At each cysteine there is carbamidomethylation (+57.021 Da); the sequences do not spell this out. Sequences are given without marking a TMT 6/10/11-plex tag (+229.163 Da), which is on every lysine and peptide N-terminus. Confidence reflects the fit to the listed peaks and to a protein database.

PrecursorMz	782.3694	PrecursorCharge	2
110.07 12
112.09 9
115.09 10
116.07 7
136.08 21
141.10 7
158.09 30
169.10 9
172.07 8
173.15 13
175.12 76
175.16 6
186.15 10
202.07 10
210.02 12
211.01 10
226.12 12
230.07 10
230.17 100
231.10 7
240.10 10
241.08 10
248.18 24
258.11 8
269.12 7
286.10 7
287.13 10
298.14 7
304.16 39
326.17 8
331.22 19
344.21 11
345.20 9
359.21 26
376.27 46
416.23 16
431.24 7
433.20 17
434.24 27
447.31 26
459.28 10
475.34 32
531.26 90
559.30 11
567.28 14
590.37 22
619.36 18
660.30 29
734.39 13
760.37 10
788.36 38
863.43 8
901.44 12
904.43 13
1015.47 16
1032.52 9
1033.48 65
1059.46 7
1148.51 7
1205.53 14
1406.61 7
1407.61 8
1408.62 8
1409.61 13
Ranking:
* EGN(+0.98)EQLTEEER [0.99]
Modified residues: deamidation on N3
Elemental formula: C60[13C]4H103N16[15N]O28
Mass error: -1.3 ppm
Share of listed intensity explained: 56%
Bonds covered: 9 of 10
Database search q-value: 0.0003
Taxon: Homo sapiens
Precursor neutral mass: 1562.724 Da
Annotation: 112.09 immonium R-NH3, 158.09 y1-NH3+, 175.12 y1+, 230.17 tag ion, 231.10 int TE, 240.10 int EQ-H2O, 258.11 int EQ, 287.13 y2-NH3+, 304.16 y2+, 331.22 a1+, 359.21 b1+, 416.23 b2+, 433.20 y3+, 531.26 b3+, 660.30 b4+, 760.37 a5+, 788.36 b5+, 901.44 b6+, 904.43 y7+, 1015.47 y8-H2O+, 1033.48 y8+, 1148.51 y9+, 1205.53 y10+

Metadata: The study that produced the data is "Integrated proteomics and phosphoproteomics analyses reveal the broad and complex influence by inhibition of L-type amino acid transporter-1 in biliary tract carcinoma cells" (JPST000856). Sample organism: Homo sapiens. The digesting enzyme was trypsin. Measurements were performed with Q Exactive as the instrument.